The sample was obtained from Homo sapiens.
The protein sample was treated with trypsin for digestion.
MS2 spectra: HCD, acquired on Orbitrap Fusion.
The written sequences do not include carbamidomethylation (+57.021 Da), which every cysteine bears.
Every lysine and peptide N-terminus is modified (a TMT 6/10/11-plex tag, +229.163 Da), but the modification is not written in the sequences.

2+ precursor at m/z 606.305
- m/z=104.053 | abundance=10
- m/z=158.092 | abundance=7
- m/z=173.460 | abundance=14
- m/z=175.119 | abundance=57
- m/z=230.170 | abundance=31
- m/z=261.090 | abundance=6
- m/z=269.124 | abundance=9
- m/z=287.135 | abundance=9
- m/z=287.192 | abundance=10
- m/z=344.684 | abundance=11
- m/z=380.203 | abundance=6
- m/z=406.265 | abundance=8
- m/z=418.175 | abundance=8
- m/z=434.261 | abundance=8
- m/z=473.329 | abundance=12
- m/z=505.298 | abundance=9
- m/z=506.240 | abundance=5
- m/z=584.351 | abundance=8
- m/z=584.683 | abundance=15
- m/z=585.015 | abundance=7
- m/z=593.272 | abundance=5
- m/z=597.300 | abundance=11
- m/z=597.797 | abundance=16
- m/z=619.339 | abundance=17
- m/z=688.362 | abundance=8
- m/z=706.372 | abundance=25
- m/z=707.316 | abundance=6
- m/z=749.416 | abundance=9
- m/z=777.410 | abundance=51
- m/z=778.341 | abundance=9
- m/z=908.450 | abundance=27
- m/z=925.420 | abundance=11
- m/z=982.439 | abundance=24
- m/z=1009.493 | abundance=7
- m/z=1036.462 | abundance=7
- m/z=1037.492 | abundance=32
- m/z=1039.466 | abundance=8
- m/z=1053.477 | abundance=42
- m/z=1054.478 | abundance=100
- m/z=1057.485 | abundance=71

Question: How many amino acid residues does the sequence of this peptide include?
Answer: 9 residues.

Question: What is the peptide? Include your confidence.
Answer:
#1 GFANSAMER: firm, 99%

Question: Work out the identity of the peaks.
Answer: {"Imm-M": 104.05, "y1-NH3": 158.09, "y1": 175.12, "tag ion": 230.17, "int. ME": 261.09, "y2-NH3": 287.14, "b1": 287.19, "a2": 406.27, "y3-NH3": 418.18, "b2": 434.26, "b3": 505.30, "y4": 506.24, "y5": 593.27, "parent-H2O++": 597.30, "parent-NH3++": 597.80, "b4": 619.34, "b5-H2O": 688.36, "b5": 706.37, "y6": 707.32, "a6": 749.42, "b6": 777.41, "b7": 908.45, "y8": 925.42, "a8": 1009.49, "b8": 1037.49}

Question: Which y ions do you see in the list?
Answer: y1, y4, y5, y6 and y8.

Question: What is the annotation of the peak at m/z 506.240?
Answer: The peak at m/z 506.240 is assigned to y4, which represents the last 4 residues (AMER), charge 1+.

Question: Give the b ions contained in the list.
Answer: b1, b2, b3, b4, b5, b6, b7 and b8.

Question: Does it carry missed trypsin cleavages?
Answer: There are none.